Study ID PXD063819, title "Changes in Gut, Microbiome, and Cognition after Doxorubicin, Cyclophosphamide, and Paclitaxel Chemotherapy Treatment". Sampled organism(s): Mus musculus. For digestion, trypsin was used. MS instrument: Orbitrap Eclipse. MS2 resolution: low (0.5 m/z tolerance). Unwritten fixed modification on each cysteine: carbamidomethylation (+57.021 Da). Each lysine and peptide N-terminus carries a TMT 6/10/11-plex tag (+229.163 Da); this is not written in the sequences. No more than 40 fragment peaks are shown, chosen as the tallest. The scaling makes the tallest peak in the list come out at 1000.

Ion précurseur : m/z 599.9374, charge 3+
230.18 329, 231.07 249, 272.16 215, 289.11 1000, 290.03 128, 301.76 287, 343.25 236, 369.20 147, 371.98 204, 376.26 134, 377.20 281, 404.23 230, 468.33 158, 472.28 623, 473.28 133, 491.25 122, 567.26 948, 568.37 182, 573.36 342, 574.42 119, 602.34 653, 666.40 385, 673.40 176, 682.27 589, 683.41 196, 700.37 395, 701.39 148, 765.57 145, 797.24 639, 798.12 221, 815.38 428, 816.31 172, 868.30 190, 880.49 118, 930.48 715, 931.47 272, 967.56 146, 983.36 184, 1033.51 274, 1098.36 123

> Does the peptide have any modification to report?
No.

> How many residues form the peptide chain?
It contains 13 residues.

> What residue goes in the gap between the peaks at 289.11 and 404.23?
Delta = 115.12; match: aspartate (D) (residue mass 115.03).

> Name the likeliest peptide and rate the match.
LEEVDDADDYDNR
How sure: firm, 99%

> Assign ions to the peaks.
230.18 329 [n/a], 231.07 249 [n/a], 272.16 215 [y2-NH3], 289.11 1000 [y2], 290.03 128 [n/a], 301.76 287 [n/a], 343.25 236 [b1], 369.20 147 [n/a], 371.98 204 [n/a], 376.26 134 [n/a], 377.20 281 [n/a], 404.23 230 [y3], 468.33 158 [n/a], 472.28 623 [b2], 473.28 133 [b2 M+1], 491.25 122 [n/a], 567.26 948 [y4], 568.37 182 [y4 M+1], 573.36 342 [a3], 574.42 119 [n/a], 602.34 653 [n/a], 666.40 385 [n/a], 673.40 176 [n/a], 682.27 589 [y5], 683.41 196 [y5 M+1], 700.37 395 [b4], 701.39 148 [b4 M+1], 765.57 145 [n/a], 797.24 639 [y6], 798.12 221 [y6 M+1], 815.38 428 [b5], 816.31 172 [b5 M+1], 868.30 190 [y7], 880.49 118 [n/a], 930.48 715 [b6], 931.47 272 [b6 M+1], 967.56 146 [n/a], 983.36 184 [y8], 1033.51 274 [n/a], 1098.36 123 [y9]